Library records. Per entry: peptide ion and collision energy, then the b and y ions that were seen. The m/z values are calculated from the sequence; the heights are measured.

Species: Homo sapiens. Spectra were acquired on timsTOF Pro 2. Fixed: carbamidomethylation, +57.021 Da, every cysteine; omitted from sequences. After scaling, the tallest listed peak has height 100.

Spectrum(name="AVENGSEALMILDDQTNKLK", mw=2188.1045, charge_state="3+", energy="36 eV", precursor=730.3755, peaks=[(603.382, 38, "y5"), (846.468, 26, "y7"), (888.464, 56, "y16^2"), (961.495, 25, "y8"), (1002.456, 46, "b10"), (1010.007, 100, "y18^2"), (1074.579, 42, "y9"), (1187.663, 56, "y10"), (1318.703, 73, "y11")])

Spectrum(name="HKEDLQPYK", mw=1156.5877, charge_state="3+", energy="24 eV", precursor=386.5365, peaks=[(310.176, 80, "y2"), (407.229, 12, "y3"), (510.231, 41, "b4"), (535.287, 100, "y4"), (623.315, 81, "b5")])

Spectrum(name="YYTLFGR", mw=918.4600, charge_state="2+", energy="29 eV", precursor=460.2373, peaks=[(232.140, 10, "y2"), (327.134, 23, "b2"), (379.209, 44, "y3"), (492.293, 32, "y4"), (593.341, 100, "y5"), (756.404, 68, "y6")])

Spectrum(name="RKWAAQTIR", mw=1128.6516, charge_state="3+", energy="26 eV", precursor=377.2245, peaks=[(285.203, 51, "b2"), (288.203, 25, "y2"), (389.251, 80, "y3"), (471.283, 100, "b3"), (517.309, 32, "y4"), (542.320, 45, "b4"), (588.346, 26, "y5"), (613.357, 29, "b5"), (659.383, 48, "y6")])